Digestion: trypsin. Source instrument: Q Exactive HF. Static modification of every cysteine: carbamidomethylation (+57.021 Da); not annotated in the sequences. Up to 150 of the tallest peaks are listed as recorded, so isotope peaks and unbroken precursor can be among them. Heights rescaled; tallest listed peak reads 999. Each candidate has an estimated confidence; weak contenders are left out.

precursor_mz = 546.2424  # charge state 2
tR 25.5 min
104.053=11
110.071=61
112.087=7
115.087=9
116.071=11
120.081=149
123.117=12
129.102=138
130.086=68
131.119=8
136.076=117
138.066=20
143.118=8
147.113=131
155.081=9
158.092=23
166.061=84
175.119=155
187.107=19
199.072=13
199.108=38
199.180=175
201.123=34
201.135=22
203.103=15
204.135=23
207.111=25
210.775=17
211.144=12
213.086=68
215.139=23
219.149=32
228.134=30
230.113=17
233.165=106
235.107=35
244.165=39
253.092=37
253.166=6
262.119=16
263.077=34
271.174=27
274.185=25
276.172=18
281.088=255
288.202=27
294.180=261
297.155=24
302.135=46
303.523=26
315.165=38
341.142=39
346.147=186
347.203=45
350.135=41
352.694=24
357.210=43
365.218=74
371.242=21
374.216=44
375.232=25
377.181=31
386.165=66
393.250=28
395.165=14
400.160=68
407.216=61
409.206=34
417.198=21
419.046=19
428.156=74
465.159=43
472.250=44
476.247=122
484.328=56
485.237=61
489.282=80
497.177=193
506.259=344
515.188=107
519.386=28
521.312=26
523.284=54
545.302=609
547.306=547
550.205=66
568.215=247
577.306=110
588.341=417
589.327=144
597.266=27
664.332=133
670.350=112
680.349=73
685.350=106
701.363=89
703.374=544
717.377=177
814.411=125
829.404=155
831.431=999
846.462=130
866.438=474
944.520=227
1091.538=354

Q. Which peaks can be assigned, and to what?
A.
147.11 → y1 +K
294.18 → y2 +F
409.21 → y3 +D
506.26 → y4 +P
664.33 → y6 +SA
166.06 → b1 +(+27.99)-H
281.09 → b2 +D
428.16 → b3 +F
515.19 → b4 +S
129.10 → y1-H2O
130.09 → y1-NH3
276.17 → y2-H2O
263.08 → b2-H2O
497.18 → b4-H2O
568.22 → b5-H2O
138.07 → a1
253.09 → a2
400.16 → a3
350.14 → int(DFS)
110.07 → H immonium
120.08 → F immonium

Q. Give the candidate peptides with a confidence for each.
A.
1. (+27.99)-HDFSAPDFK [probable, 90%]